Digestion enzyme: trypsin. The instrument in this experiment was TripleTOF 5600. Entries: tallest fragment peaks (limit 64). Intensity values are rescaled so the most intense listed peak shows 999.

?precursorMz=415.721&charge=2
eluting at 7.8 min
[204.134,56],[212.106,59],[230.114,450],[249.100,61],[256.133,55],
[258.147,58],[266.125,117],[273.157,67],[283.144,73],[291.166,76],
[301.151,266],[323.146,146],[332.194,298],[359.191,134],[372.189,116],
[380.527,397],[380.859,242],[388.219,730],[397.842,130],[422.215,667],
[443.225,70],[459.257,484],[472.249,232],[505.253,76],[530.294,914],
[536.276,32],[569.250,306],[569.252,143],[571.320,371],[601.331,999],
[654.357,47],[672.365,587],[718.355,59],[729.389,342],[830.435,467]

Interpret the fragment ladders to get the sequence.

The precursor appears at m/z 415.721 with charge 2+; its neutral mass is 829.427 Da.

The y ions, taken from the C-terminus, build up from water plus a proton (19.018):
y2 204.134: +185.116 = tentatively G + K, order unknown
y3 291.166: +87.032 = S
y4 388.219: +97.053 = P
y5 459.257: +71.038 = A
y6 530.294: +71.037 = A
y7 601.331: +71.037 = A
y8 672.365: +71.034 = A
y9 729.389: +57.024 = G
From the end of the y ladder to the whole peptide (MH+): 101.05 = T

b ladder from the N-terminus, baseline proton = 1.007:
b(n) 230.114: +229.107 = tentatively Q + T, order unknown
b(n) 301.151: +71.037 = A
b(n) 372.189: +71.038 = A
b(n) 443.225: +71.036 = A

From these steps alone: TGAAAAPS(185.116 Da).

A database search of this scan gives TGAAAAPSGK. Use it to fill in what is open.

Gap 185.116 -> GK (185.116)
Calculated mass 829.429 Da; observed 829.427 Da.

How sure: 0.99
Interpreted peaks: {"y2": 204.134, "y3": 291.166, "y4": 388.219, "y5": 459.257, "y6": 530.294, "y7": 601.331, "y8": 672.365, "y9": 729.389, "b3": 230.114, "b4": 301.151, "b5": 372.189, "b6": 443.225, "y3-H2O": 273.157, "y8-H2O": 654.357, "parent": 830.435}